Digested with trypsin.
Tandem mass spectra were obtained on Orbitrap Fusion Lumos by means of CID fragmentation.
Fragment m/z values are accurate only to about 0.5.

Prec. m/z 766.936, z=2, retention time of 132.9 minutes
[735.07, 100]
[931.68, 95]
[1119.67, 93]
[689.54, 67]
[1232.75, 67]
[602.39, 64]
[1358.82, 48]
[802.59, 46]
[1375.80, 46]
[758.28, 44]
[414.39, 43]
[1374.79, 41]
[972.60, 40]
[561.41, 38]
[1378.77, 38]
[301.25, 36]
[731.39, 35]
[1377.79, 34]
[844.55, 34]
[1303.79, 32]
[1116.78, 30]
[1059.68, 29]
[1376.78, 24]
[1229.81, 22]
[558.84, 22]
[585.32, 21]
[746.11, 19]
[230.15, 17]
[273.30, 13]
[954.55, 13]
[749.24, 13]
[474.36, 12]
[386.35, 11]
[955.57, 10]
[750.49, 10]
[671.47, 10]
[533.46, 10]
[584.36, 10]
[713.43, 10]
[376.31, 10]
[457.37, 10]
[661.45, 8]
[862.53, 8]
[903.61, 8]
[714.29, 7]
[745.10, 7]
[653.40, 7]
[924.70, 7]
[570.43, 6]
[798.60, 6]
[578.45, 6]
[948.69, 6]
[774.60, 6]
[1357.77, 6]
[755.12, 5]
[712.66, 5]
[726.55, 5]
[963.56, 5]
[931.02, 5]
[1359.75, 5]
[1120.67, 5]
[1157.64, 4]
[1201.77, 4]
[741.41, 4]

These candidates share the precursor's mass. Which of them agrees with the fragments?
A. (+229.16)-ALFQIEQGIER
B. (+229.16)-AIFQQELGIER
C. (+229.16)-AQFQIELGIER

A, sequence (+229.16)-ALFQIEQGIER.

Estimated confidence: very high
Peak labels:
- b(6), 931.68
- y(9), 1119.67
- b(4), 689.54
- y(10), 1232.75
- y(5), 602.39
- b(10), 1358.82
- b(5), 802.59
- p-H2O(2+), 758.28
- b(2), 414.39
- y(8), 972.60
- b(3), 561.41
- b(1), 301.25
- y(6), 731.39
- y(7), 844.55
- b(8), 1116.78
- b(7), 1059.68
- b(9), 1229.81
- y(5)-NH3, 585.32
- a(1), 273.30
- y(8)-H2O, 954.55
- y(4), 474.36
- a(2), 386.35
- b(4)-H2O, 671.47
- a(3), 533.46
- y(5)-H2O, 584.36
- y(6)-H2O, 713.43
- y(4)-NH3, 457.37
- a(4), 661.45
- a(6), 903.61
- a(5), 774.60
- b(10)+i, 1359.75
- y(9)+i, 1120.67
- a(9), 1201.77